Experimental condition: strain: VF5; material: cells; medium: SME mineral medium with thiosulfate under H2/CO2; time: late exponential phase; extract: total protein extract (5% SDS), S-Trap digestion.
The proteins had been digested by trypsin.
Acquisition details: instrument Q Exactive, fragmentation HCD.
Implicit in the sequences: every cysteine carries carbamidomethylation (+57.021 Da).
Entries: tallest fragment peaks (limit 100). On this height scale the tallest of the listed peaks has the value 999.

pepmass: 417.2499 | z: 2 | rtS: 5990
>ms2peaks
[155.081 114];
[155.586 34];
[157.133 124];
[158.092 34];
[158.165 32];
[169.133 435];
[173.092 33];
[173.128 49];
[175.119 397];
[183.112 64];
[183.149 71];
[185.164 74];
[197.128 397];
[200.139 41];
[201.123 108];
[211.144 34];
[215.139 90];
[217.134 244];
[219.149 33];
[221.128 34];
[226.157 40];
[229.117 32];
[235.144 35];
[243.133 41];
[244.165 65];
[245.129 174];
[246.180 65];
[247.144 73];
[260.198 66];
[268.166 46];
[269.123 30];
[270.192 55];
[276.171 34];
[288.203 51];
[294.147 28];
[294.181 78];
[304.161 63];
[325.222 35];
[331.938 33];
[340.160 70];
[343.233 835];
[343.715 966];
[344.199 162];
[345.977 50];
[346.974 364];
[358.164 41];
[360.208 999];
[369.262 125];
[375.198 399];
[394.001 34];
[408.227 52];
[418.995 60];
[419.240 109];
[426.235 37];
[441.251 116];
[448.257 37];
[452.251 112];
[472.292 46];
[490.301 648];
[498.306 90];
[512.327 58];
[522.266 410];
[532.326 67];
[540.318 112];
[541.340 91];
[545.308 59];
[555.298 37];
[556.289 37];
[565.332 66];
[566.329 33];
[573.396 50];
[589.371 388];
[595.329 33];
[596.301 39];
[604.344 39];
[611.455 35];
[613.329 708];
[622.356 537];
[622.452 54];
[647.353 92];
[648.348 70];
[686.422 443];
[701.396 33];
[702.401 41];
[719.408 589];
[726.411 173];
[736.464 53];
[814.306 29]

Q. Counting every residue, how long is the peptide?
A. Residue count: 7.

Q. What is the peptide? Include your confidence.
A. FPVFPVK (confidence 0.98)

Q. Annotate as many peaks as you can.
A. 246.180: y2, 343.233: y3, 490.301: y4, 589.371: y5, 686.422: y6, 343.715: y6(2+), 245.129: b2, 344.199: b3, 325.222: y3-H2O, 472.292: y4-H2O, 217.134: a2, 441.251: internal PVFP, 540.318: internal PVFPV